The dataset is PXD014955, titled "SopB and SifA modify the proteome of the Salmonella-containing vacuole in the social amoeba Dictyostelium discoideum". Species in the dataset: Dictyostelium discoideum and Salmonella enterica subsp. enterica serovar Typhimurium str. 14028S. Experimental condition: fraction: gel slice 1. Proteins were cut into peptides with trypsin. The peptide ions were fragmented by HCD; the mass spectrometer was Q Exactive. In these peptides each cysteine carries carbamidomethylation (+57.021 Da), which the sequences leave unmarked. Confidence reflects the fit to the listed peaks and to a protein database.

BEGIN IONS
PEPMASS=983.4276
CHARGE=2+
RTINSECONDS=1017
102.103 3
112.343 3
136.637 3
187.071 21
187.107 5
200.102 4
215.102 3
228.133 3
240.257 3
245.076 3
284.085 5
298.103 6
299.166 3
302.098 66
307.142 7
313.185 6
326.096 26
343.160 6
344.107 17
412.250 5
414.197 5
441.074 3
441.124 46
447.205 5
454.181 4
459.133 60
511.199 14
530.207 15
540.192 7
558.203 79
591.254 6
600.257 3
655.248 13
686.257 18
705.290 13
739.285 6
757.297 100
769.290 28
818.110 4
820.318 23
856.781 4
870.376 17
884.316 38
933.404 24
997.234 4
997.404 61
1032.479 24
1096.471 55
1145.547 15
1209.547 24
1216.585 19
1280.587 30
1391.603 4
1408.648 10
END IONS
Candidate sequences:
#1 (ac)-DGEDVQALVIDNGSGM(ox)CK: confident
Modified residues: acetylation on the N-terminus and oxidation on M16
Elemental formula: C78H128N22O33S2
Theoretical neutral mass: 1964.8456 Da
Mass error: -2.5 ppm
Bond coverage: 13 of 17
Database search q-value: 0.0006
Order not fixed by the main ion series: D1-E3, G13-S14, C17-K18
Ion assignments:
  187.071 a2
  187.107 internal DV-CO
  200.102 internal QA
  215.102 internal DV
  228.133 internal VQ
  245.076 internal ED
  284.085 internal GED-H2O
  302.098 internal GED
  307.142 y2
  313.185 internal QAL
  326.096 b3-H2O
  343.160 internal DVQ
  344.107 b3
  412.250 internal VQAL
  414.197 internal DVQA
  441.124 b4-H2O
  454.181 y3
  459.133 b4
  511.199 y4
  530.207 a5
  540.192 b5-H2O
  558.203 b5
  591.254 y6-CH4SO
  655.248 y6
  686.257 b6
  705.290 y7-CH4SO
  739.285 b7-H2O
  757.297 b7
  769.290 y7
  820.318 y8-CH4SO
  870.376 b8
  884.316 y8
  933.404 y9-CH4SO
  997.404 y9
  1032.479 y10-CH4SO
  1096.471 y10
  1209.547 y11
  1216.585 y12-CH4SO
  1280.587 y12
  1391.603 y13-NH3
  1408.648 y13